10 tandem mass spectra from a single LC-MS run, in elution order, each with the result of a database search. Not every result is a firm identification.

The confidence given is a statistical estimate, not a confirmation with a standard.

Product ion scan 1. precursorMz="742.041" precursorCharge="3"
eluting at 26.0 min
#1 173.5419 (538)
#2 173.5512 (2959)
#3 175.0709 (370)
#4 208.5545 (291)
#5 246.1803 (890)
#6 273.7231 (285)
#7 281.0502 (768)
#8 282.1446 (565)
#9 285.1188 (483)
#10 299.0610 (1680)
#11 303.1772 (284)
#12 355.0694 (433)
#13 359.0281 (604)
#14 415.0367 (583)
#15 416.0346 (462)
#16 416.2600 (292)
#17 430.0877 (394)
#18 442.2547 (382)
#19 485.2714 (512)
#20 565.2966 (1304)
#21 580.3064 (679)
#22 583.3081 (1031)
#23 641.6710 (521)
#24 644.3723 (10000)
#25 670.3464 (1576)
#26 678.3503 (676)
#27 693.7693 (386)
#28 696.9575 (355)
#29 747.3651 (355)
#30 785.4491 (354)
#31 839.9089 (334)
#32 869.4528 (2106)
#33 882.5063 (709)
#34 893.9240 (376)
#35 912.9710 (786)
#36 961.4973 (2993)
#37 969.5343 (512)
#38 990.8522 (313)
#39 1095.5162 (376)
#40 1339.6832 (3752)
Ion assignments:
246.1803  y2+ +VK
785.4491  y7+
882.5063  y8+ +P
969.5343  y9+ +S
485.2714  y9++
1339.6832  y13+
670.3464  y13++
869.4528  y17++
912.9710  y18++ +S
961.4973  y19++ +P
175.0709  b2+ +SS
285.1188  b3-H2O+
282.1446  internal-PSP
583.3081  internal-PSPTTV
Candidates, best first:
* SSQPSPTTVPASDSPPAKQDVK: probable
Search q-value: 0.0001; Precursor neutral mass: 2223.101 Da; Order taken from the database: P6-V9, P10-D13, P16-D20, V21-K22

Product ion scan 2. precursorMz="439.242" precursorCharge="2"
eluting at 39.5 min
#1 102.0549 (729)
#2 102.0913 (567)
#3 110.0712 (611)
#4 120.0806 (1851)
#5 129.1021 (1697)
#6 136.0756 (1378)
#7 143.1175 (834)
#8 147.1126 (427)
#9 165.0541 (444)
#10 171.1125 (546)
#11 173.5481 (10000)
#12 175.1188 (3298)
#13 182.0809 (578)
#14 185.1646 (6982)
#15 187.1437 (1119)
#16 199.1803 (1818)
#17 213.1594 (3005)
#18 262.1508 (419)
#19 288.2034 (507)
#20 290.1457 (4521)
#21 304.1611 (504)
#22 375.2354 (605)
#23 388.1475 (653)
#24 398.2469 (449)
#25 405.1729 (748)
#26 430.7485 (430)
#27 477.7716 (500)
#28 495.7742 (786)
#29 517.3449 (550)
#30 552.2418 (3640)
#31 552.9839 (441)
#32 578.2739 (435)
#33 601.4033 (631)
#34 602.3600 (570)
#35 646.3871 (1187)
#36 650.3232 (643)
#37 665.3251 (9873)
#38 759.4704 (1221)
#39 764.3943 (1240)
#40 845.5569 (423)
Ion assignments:
175.1188  y1+ +R
304.1611  y2+ +E
665.3251  y5+ +PTY
764.3943  y6+ +V
213.1594  b2+ +IV
185.1646  a2+
102.0549  imm E
136.0756  imm Y
Candidates, best first:
* IVPTYER: probable
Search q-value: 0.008; Precursor neutral mass: 876.469 Da; Order taken from the database: P3-Y5

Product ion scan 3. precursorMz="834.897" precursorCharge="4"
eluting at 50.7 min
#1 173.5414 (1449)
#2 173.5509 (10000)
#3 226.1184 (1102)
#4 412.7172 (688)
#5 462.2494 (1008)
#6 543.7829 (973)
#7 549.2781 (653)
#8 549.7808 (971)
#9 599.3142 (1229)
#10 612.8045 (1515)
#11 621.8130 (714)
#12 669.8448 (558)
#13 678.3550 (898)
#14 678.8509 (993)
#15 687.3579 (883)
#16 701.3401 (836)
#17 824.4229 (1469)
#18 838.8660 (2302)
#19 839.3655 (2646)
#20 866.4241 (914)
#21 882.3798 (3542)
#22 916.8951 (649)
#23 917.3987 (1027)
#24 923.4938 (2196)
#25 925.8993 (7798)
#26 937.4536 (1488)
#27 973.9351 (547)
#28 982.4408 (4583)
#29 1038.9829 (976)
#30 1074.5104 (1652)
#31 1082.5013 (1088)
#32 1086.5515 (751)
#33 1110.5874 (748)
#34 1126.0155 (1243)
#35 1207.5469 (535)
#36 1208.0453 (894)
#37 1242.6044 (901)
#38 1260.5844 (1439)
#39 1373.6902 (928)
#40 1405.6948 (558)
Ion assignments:
866.4241  y7+
937.4536  y8+ +A
1074.5104  y9+ +H
1260.5844  y11+ +GE
838.8660  y15++
882.3798  y16++ +S
925.8993  y17++ +S
982.4408  y18++ +L
1038.9829  y19++ +L
1082.5013  y20++ +S
1126.0155  y21++ +S
1207.5469  y22++ +Y
599.3142  b6+
824.4229  b8+ +PQ
412.7172  b8++
923.4938  b9+ +V
462.2494  b9++
1086.5515  b10+ +Y
543.7829  b10++
1373.6902  b13+ +SSL
687.3579  b13++
916.8951  y17-H2O++
917.3987  y17-NH3++
973.9351  y18-NH3++
678.3550  b7-H2O+
1242.6044  b12-H2O+
621.8130  b12-H2O++
678.8509  b13-NH3++
226.1184  internal-PQ
839.3655  y15++ iso1
1208.0453  y22++ iso1
Candidates, best first:
* SGTKPQPQVYSSLLSSGC(cam)QAGEHAAC(cam)FAELR: probable
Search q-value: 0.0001; Precursor neutral mass: 3335.559 Da; Order taken from the database: S1-Q6, P7-Q8, G17-A20, G21-E22, A25-R31

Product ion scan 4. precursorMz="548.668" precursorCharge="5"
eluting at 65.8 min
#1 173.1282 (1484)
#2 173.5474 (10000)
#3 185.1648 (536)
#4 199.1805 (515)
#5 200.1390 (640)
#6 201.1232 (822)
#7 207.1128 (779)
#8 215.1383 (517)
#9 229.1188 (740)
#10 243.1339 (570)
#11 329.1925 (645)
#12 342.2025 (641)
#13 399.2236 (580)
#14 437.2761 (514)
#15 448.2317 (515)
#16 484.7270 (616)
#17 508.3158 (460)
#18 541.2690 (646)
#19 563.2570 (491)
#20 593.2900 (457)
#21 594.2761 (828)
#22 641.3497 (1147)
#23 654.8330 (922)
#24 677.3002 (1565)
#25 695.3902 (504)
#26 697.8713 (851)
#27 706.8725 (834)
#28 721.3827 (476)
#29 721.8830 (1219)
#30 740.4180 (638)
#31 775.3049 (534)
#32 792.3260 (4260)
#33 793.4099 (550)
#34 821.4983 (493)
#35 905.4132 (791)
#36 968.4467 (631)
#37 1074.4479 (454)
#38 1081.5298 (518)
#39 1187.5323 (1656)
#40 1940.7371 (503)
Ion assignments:
968.4467  y7+
484.7270  y7++
1081.5298  y8+ +L
541.2690  y8++
654.8330  y10++ +NI
229.1188  b2+ +LD
1187.5323  b10+
594.2761  b10++
201.1232  a2+
Candidates, best first:
* LDDIHPFYADLMNILYDKDHYK: uncertain
Precursor neutral mass: 2738.304 Da

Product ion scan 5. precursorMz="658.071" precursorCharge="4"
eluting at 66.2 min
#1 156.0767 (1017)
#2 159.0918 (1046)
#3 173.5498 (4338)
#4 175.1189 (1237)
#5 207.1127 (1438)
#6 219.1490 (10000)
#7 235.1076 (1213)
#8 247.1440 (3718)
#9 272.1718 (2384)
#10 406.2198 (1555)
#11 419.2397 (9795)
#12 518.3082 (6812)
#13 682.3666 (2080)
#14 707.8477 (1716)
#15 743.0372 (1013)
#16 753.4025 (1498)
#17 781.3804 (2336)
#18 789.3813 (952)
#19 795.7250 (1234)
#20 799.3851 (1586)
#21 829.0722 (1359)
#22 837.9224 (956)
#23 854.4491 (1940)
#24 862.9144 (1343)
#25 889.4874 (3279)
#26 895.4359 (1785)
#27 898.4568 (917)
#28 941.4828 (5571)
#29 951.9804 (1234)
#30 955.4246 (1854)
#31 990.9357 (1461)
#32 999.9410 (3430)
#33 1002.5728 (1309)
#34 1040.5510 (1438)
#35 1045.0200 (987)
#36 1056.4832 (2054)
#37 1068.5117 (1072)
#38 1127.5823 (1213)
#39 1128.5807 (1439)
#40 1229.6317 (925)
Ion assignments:
175.1189  y1+ +R
272.1718  y2+ +P
419.2397  y3+ +F
518.3082  y4+ +V
889.4874  y8+
1002.5728  y9+ +L
707.8477  y12++ +C(cam)DH
781.3804  y13++ +F
837.9224  y14++ +L
895.4359  y15++ +D
951.9804  y16++ +L
1045.0200  y17++ +W
829.0722  y21+++
955.4246  b9+
1068.5117  b10+ +L
999.9410  b18++
1056.4832  b19++ +L
990.9357  b18-H2O++
219.1490  internal-VF-CO
247.1440  internal-VF
159.0918  imm W
Candidates, best first:
* GSTASHWLDLFC(cam)DHLGSNLVFPR: secure
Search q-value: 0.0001; Precursor neutral mass: 2628.255 Da; Order taken from the database: G1-S2, T3-H6, C12-H14, G16-N18

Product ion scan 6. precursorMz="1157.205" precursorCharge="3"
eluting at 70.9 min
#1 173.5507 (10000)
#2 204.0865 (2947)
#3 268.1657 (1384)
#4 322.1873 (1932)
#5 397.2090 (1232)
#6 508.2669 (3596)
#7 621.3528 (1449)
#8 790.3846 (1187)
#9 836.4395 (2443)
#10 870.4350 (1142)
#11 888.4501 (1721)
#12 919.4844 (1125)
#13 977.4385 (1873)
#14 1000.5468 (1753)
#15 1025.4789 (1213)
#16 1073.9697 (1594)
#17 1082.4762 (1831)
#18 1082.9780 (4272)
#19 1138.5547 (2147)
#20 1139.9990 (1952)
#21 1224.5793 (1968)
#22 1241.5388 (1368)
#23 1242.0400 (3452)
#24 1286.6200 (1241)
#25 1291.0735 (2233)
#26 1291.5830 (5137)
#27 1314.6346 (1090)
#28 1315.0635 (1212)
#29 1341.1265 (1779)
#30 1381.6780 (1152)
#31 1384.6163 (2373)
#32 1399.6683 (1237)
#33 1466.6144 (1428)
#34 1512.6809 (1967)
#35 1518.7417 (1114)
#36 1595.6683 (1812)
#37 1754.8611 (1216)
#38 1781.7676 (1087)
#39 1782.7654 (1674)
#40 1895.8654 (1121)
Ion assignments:
322.1873  y2+ +FR
508.2669  y3+ +W
621.3528  y4+ +L
836.4395  y6+ +SQ
1224.5793  y9+ +C(cam)DL
1384.6163  y10+ +C(cam)
1512.6809  y11+ +Q
1025.4789  b8+
1138.5547  b9+ +I
1399.6683  b11+ +NF
1381.6780  b11-H2O+
Candidates, best first:
* ESFFYTHLINFSETLQQC(cam)C(cam)DLSQLWFR: probable
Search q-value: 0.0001; Precursor neutral mass: 3468.593 Da; Order taken from the database: E1-L8, N10-F11, S12-Q16, C19-L21, S22-Q23, F26-R27

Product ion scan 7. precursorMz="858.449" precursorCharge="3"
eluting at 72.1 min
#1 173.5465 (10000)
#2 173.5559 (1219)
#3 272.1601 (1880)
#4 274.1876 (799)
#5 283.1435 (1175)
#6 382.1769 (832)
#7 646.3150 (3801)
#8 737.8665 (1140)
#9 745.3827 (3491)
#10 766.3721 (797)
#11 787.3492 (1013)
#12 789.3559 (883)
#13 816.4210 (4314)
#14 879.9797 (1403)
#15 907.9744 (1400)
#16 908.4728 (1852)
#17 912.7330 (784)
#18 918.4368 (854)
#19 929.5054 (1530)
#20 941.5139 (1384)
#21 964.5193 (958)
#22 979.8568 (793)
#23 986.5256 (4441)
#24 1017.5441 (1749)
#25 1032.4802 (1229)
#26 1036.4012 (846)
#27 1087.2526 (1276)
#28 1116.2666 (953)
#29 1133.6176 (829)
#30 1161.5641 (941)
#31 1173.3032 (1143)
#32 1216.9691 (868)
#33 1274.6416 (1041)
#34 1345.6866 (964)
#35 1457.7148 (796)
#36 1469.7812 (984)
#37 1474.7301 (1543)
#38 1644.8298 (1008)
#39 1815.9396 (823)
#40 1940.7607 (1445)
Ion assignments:
646.3150  y6+
745.3827  y7+ +V
816.4210  y8+ +A
929.5054  y9+ +I
986.5256  y10+ +G
918.4368  b9+
1161.5641  b11+ +KD
1274.6416  b12+ +L
1345.6866  b13+ +A
1474.7301  b14+ +E
737.8665  b14++
1644.8298  b16+ +IG
964.5193  b19++ +IAV
787.3492  b8-H2O+
272.1601  internal-ASL
Candidates, best first:
* AAEMMASLLKDLAEIGIAVGNNDVK: probable
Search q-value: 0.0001; Precursor neutral mass: 2572.325 Da; Order taken from the database: A1-L9, K10-D11, G20-K25

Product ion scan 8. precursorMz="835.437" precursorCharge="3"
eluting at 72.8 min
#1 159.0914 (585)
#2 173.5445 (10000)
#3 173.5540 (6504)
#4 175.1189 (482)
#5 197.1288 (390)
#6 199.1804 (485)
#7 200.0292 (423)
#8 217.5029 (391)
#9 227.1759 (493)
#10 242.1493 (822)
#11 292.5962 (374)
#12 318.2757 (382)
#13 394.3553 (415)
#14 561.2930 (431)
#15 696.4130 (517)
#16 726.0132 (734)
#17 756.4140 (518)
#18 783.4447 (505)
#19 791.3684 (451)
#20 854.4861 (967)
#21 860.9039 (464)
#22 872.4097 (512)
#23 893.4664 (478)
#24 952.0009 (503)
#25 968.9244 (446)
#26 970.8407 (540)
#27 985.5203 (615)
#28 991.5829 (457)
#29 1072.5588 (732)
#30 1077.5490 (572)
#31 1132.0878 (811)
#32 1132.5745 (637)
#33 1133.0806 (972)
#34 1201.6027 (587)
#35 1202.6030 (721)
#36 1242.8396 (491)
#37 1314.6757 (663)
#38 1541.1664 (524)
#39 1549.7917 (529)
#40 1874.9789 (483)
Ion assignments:
175.1189  y1+ +R
696.4130  y6+
783.4447  y7+ +S
854.4861  y8+ +A
985.5203  y9+ +M
1072.5588  y10+ +S
1201.6027  y11+ +E
1314.6757  y12+ +L
952.0009  y17++
1132.0878  y20++ +SC(cam)L
242.1493  b2+ +LQ
1202.6030  y11+ iso1
Candidates, best first:
* LQSC(cam)LQILSFLESMASGTLHLR: probable
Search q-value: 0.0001; Precursor neutral mass: 2503.289 Da; Order taken from the database: L1-Q2, S3-L5, Q6-F10, G17-L21

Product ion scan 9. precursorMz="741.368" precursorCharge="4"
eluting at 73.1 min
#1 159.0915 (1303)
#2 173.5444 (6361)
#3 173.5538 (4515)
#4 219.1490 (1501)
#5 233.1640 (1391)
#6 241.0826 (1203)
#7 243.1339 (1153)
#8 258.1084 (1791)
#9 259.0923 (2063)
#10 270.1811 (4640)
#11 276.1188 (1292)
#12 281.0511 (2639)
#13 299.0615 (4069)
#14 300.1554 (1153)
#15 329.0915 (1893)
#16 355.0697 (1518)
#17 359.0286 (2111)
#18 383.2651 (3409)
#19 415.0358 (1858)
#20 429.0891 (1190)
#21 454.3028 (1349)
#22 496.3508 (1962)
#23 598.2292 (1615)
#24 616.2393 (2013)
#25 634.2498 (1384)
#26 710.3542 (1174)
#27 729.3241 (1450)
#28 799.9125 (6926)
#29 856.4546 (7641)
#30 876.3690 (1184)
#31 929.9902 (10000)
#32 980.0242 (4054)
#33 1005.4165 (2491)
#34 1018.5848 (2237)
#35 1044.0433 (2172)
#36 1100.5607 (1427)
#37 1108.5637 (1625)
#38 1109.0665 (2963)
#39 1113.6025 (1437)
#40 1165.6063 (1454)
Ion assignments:
1113.6025  y9+
799.9125  y13++
856.4546  y14++ +L
929.9902  y15++ +F
1044.0433  y17++ +EV
1108.5637  y18++ +E
634.2498  b6+
876.3690  b8+ +LE
1005.4165  b9+ +E
329.0915  b3-H2O+
616.2393  b6-H2O+
729.3241  b7-H2O+
1109.0665  y18++ iso1
Candidates, best first:
* EGC(cam)SSLLEEVFLDLEQHLNELMTKK: probable
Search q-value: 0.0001; Precursor neutral mass: 2961.443 Da; Order taken from the database: E1-L6, D13-Q16, H17-K25

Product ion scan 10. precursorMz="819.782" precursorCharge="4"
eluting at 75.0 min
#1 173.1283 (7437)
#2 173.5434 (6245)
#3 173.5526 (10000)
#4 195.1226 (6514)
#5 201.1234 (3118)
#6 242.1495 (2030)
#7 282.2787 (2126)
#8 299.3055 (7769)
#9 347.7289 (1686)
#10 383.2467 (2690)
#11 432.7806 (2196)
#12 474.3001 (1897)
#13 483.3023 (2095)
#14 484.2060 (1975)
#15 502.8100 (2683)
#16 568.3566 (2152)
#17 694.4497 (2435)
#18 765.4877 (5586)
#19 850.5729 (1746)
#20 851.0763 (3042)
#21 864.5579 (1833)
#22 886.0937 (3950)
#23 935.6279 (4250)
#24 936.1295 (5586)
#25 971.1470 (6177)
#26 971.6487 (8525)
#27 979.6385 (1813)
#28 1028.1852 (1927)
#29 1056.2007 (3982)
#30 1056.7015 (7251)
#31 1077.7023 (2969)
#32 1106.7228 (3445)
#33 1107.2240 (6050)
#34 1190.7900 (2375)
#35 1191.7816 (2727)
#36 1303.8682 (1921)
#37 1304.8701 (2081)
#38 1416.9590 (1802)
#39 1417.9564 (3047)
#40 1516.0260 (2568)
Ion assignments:
1077.7023  y9+
1190.7900  y10+ +L
1303.8682  y11+ +I
1416.9590  y12+ +I
1516.0260  y13+ +V
850.5729  y15++ +AI
886.0937  y16++ +A
935.6279  y17++ +V
971.1470  y18++ +A
1056.2007  y20++ +GI
1106.7228  y21++ +T
1191.7816  y23++ +AV
201.1234  b2+ +SL
173.1283  a2+
242.1495  internal-VAA
851.0763  y15++ iso1
936.1295  y17++ iso1
971.6487  y18++ iso1
1056.7015  y20++ iso1
1107.2240  y21++ iso1
1304.8701  y11+ iso1
1417.9564  y12+ iso1
Candidates, best first:
* SLPVLTIVAAVTGIAVAAIVIILVSLVYLKKK: probable
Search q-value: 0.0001; Precursor neutral mass: 3275.099 Da; Order taken from the database: S1-L2, P3-A9, A10-V11, G13-I14, A18-I19, V24-K32

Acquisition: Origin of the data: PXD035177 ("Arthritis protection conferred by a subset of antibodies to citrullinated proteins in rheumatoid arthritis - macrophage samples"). The sample is from Mus musculus. LPS-stimulated macrophage membrane/cytosolic protein extract immunoprecipitated with biotinylated antibodies on streptavidin beads; DTT/iodoacetamide, trypsin digestion, C18 desalting; nanoLC C18 50 cm, 80 min gradient, Orbitrap Fusion Lumos. Sample conditions: material: macrophage protein extract; treatment: LPS stimulation overnight; dose: 500 ng/ml LPS; extract: immunoprecipitation with biotinylated monoclonal antibody. Proteolysis: trypsin. Tandem mass spectra were obtained on Orbitrap Fusion Lumos by means of HCD fragmentation.